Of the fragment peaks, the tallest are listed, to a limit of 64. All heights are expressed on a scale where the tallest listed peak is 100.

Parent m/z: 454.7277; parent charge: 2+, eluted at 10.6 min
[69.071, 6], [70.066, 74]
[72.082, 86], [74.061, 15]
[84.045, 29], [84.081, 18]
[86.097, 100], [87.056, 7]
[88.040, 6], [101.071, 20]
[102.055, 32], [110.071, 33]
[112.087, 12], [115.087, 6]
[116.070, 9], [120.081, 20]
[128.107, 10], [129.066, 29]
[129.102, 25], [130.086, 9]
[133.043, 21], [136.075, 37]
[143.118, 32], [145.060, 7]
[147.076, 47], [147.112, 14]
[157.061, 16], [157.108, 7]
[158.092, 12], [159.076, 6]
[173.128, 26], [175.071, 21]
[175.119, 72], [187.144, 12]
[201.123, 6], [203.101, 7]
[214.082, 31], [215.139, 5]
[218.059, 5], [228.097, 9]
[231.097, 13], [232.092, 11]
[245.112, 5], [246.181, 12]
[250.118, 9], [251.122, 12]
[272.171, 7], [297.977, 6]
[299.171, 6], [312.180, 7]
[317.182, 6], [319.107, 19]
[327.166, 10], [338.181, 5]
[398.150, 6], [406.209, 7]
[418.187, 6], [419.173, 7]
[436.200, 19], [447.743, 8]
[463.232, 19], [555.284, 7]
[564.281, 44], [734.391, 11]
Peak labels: y1 +K = 147.112, y2 +V = 246.181, y3 +C[Carbamidomethyl] = 406.209, y4 +G = 463.232, y5 +T = 564.281, y7 +GI = 734.391, b2 +SS = 175.071, b3 +G = 232.092, y1-H2O = 129.102, y1-NH3 = 130.086, b2-H2O = 157.061, b3-H2O = 214.082, b4-H2O = 327.166, a2 = 147.076, int. TGC[Carbamidomethyl] = 319.107, imm V = 72.082, imm T = 74.061, imm K-NH3 = 84.081, imm L/I = 86.097, imm C(cam) = 133.043
Plausible peptides: {"SSGITGC[Carbamidomethyl]VK": "99%"}
Mods: carbamidomethylation on C7
Formula: C36H65N11O14S
Monoisotopic mass: 907.4433 Da
Intensity explained: 45%
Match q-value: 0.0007
Taxon: Homo sapiens
Residues whose order the peaks leave open: none

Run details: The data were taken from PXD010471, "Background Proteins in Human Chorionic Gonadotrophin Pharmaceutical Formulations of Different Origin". The sample was taken from Homo sapiens. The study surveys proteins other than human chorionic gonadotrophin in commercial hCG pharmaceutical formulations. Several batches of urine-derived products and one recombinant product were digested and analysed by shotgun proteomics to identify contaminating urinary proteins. Proteins were cut into peptides with trypsin. MS2 spectra: HCD, acquired on Q Exactive.